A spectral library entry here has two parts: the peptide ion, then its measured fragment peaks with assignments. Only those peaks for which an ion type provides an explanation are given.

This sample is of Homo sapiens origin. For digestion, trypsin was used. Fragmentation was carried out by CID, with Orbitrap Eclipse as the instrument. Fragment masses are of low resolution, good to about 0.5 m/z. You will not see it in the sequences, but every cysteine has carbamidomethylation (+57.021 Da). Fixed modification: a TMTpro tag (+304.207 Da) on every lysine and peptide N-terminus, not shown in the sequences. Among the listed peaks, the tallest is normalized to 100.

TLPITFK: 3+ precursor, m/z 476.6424
299.73 36 y2++
350.33 61 y3++
415.93 100 b5++
451.33 96 y1
452.38 16 y1 isotope
455.38 10 y5++
519.34 20 b2
598.39 65 y2
599.33 11 y2 isotope
699.49 11 y3
729.48 38 b4
730.46 10 b4 isotope
830.57 18 b5
831.56 10 b5 isotope
Confidence: high, 85%
Not ruled out: TIPLTFK, very low, 10%

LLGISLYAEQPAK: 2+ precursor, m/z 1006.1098
418.32 18 b1
451.30 51 y1
531.32 20 b2
588.41 21 b3
619.38 100 y3
620.26 15 y3 isotope
701.45 37 b4
730.42 53 y4-NH3
788.64 18 b5 or y12-H2O++
876.55 46 y5
883.59 27 b6-H2O
884.63 17 b6-H2O isotope
901.57 44 b6
947.56 67 y6
948.47 22 y6 isotope
1064.67 45 b7
1065.71 22 b7 isotope
1110.63 40 y7
1264.73 44 b9
1310.74 51 y9
1392.79 69 b10
1393.82 44 b10 isotope
1480.82 38 y11
1481.75 17 y11 isotope
1560.89 22 b12
1593.89 27 y12
Confidence: very high, 99%

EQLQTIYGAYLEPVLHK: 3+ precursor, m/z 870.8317
449.28 46 y5++
451.31 56 y1
588.33 36 y2
619.45 44 b8++
654.70 49 b9++
675.42 21 b3
736.66 24 b10++
800.65 24 y4
803.52 30 b4
897.61 100 y5
898.58 27 y5 isotope
904.52 20 b5 or y13++
906.01 24 b13++
1008.64 19 y6-H2O
1017.59 40 b6
1025.39 19 y15++
1026.57 28 y6
1080.71 34 b16++
1139.62 19 y7
1180.63 17 b7
1308.76 22 b9
1713.87 27 b12
1714.83 16 b12 isotope
Confidence: very high, 99%